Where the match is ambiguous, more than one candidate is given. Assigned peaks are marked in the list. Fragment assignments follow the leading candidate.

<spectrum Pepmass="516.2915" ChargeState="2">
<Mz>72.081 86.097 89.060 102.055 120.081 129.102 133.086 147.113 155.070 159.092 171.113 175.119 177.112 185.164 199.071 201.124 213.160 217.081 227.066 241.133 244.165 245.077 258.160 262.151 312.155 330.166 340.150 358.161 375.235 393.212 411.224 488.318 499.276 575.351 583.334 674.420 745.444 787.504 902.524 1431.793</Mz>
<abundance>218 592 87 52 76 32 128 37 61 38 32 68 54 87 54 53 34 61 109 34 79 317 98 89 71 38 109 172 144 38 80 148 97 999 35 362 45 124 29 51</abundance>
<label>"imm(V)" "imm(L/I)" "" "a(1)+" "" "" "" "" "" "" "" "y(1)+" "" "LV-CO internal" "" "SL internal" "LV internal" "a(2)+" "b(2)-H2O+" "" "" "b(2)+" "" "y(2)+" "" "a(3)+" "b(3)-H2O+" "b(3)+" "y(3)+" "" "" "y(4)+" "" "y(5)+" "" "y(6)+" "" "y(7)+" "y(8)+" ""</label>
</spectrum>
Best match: EDLVSLLSR
Posterior probability: 0.99
Runners-up: n/a
Modifications: none
Cleavages seen: 8 of 8
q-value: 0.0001
Neutral mass: 1030.568 Da

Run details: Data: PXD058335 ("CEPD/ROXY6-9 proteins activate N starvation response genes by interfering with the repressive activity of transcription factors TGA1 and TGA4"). Material from Arabidopsis thaliana was analysed. Sample conditions: strain: Col-0; material: root; treatment: biotin 150 µM, 1 h; extract: streptavidin pull-down of biotinylated proteins. Protein cleavage by trypsin. The peptides were measured on Q Exactive HF. These are deconvoluted peaks, so an ion of higher charge, the precursor included, can appear at its 1+ m/z.